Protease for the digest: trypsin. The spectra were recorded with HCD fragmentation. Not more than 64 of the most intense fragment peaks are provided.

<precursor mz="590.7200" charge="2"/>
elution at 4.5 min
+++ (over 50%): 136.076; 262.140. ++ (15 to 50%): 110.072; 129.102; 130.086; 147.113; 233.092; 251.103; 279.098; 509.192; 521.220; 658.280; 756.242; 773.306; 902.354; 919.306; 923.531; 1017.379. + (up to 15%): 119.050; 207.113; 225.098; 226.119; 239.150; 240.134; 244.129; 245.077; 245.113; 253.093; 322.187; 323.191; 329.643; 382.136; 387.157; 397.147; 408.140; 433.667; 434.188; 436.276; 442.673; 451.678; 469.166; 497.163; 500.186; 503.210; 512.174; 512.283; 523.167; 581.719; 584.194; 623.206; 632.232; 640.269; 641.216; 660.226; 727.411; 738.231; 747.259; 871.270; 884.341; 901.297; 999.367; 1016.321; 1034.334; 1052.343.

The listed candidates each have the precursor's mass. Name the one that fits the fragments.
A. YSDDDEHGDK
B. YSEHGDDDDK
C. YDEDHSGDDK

Answer: C
The matched b and y ions number 7 for A, 7 for B and 19 for C.

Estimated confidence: 90%
What each peak is: y1+ (147.11), y2+ (262.14), y4+ (434.19), y5+ (521.22), y6+ (658.28), y6++ (329.64), y7+ (773.31), y7++ (387.16), y8+ (902.35), y8++ (451.68), y9+ (1017.38), y9++ (509.19), b2+ (279.10), b3+ (408.14), b4+ (523.17), b5+ (660.23), b6+ (747.26), b8+ (919.31), b9+ (1034.33), y1-H2O+ (129.10), y1-NH3+ (130.09), y2-H2O+ (244.13), y2-NH3+ (245.11), y5-H2O+ (503.21), y6-H2O+ (640.27), y8-H2O+ (884.34), y8-H2O++ (442.67), y9-H2O+ (999.37), y9-H2O++ (500.19), b8-H2O+ (901.30), b9-H2O+ (1016.32), a2+ (251.10), a5+ (632.23), precursor-H2O++ (581.72), internal-HS (225.10), internal-DE (245.08), internal-DH (253.09), internal-EDH (382.14), internal-DHSG (397.15), internal-EDHS (469.17), internal-DEDH (497.16), Imm-H (110.07), Imm-Y (136.08)